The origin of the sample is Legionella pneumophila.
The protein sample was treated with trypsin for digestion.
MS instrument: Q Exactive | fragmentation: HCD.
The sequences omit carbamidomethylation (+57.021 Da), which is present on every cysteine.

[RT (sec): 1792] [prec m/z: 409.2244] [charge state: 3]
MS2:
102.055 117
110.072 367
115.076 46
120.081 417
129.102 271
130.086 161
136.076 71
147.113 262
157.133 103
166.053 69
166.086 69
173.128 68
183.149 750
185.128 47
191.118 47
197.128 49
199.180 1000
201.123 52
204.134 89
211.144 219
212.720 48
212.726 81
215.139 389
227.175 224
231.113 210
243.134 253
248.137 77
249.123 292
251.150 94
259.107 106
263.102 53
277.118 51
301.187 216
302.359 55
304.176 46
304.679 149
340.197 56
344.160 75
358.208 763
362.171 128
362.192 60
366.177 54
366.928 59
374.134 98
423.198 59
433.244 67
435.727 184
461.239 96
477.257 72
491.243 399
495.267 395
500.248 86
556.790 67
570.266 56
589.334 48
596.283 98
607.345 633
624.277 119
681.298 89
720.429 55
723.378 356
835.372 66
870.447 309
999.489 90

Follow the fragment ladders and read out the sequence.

The precursor, m/z 409.2244 with charge state 3+, has neutral mass 1224.651 Da.

y ions in order from the C-terminus, measured from water plus a proton (19.018):
y1 147.113: +128.095 = K
y2 204.134: +57.021 = G
y3 301.187: +97.053 = P
y4 358.208: +57.021 = G
y5 495.267: +137.059 = H
y7 723.378: +228.111 = a mass that would fit D + L/I, or E + V, or M + P
y8 870.447: +147.069 = F
y9 999.489: +129.042 = E
How far from the last y ion to MH+? 226.17 = tentatively L/I + L/I

So far the sequence reads [gap 226.17]EF[gap 228.111]HGPGK, with masses in place of the unread parts.

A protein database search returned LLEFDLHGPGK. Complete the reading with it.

The gap of 226.17 is LL, calculated 226.168.
The gap of 228.111 is DL, calculated 228.111.
Calculated mass 1224.650 Da; observed 1224.651 Da.

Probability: 99%
Labelled peaks:
  199.180 a_2
  358.208 y_4
  120.081 imm(F)
  491.243 y_9-18(2+)
  495.267 y_5
  215.139 int(LE-28)
  110.072 imm(H)
  723.378 y_7
  870.447 y_8
  249.123 int(EF-28)
  129.102 y_1-18
  147.113 y_1
  243.134 int(LE)
  227.175 b_2
  301.187 y_3
  435.727 y_8(2+)
  130.086 y_1-17
  304.679 y_6(2+)
  102.055 imm(E)
  259.107 int(EF-18)
  251.150 int(LH)
  999.489 y_9
  204.134 y_2
  500.248 y_9(2+)
  248.137 y_5(2+)
  556.790 y_10(2+)
  362.192 y_7(2+)
  423.198 int(DLHG)
  340.197 y_4-18
  366.177 int(DLH)
  263.102 int(FD)
  277.118 int(EF)